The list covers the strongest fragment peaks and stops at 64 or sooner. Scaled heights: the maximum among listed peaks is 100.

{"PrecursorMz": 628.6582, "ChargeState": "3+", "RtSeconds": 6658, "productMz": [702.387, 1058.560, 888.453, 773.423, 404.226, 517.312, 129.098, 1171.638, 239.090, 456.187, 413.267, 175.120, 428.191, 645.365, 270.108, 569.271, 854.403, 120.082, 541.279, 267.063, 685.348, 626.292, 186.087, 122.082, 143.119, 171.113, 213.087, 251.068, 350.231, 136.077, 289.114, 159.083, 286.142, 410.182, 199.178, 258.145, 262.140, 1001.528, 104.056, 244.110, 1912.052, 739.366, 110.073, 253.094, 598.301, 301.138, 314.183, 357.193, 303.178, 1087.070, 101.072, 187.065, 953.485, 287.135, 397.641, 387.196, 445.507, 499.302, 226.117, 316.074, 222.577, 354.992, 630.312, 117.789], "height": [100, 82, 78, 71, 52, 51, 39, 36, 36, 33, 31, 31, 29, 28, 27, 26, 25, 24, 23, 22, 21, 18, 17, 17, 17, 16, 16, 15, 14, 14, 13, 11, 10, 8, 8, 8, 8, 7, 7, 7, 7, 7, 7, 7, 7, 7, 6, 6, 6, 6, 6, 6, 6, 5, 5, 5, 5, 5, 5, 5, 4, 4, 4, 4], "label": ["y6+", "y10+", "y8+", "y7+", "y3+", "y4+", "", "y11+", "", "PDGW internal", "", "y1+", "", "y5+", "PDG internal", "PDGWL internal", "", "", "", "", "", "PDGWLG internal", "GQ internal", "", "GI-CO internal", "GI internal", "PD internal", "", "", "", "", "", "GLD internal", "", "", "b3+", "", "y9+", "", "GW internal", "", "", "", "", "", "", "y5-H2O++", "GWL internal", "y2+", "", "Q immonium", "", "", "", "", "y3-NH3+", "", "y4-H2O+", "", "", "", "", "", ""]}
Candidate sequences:
#1 SGIPDGWLGLDAGQLTQR - very strong, 99%
Modified residues: none; Chemical formula: C82H130N24O27; Bond coverage: 12 of 17; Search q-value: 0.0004; Neutral mass: 1882.953 Da; Residues the ladder does not order: S1-I3, P4-W7

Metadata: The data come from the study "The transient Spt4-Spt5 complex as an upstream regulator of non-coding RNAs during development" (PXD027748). Species: Paramecium tetraurelia. The study examines the role of the Spt4-Spt5 elongation complex in germline non-coding transcription during meiosis in Paramecium tetraurelia. Cells expressing 3xFLAG-tagged Spt4mB or Spt5m, and control cells, were harvested at the start of the sexual cycle, and anti-FLAG pull-downs were analysed by mass spectrometry to identify interacting proteins. Experimental condition: material: whole-cell extract; time: beginning of sexual cycle (meiosis); medium: WGP medium, then starved; extract: anti-FLAG immunoprecipitate. Protein digestion was performed with trypsin. Which instrument? Q Exactive.